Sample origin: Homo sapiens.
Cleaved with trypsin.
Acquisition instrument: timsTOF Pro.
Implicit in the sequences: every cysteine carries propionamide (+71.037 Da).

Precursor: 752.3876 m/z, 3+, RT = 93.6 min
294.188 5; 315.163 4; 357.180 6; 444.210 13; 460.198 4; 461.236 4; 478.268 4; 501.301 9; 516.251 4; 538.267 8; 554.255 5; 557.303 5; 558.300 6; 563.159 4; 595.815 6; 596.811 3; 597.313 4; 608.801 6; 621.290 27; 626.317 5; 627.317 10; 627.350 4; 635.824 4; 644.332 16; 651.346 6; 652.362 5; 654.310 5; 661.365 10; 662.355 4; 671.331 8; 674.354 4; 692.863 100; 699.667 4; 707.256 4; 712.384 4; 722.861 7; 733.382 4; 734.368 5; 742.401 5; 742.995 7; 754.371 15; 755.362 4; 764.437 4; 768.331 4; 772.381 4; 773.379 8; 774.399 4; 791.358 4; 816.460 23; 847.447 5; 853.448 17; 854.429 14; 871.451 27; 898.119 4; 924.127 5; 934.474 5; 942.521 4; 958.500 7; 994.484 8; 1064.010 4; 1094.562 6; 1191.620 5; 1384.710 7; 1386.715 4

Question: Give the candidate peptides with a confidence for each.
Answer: SINELSQVPPPVM[Oxidation]LLPDDFK
Estimated confidence: very high, 99%

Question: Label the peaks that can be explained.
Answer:
y5	621.290
y6	734.368
y7	847.447
y8	994.484
y10^2+	595.815
y12	1384.710
y12^2+	692.863
y13^2+	742.401
b3	315.163
b4	444.210
b5	557.303
b6	644.332
b7	772.381
b8	871.451
y11-NH3^2+	635.824
y13-H2O^2+	733.382
b6-H2O	626.317
b7-H2O	754.371
b7-NH3	755.362
b8-H2O	853.448
b8-NH3	854.429
internal INE	357.180
internal PPPVM[Oxidation]	538.267

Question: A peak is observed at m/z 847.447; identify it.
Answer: m/z 847.447 corresponds to y7, i.e. the last 7 residues (LLPDDFK), charge 1+.

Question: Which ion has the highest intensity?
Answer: m/z 692.863, ion y12^2+, the last 12 residues (PPPVMLLPDDFK), charge 2+.

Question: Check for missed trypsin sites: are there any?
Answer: Zero missed sites.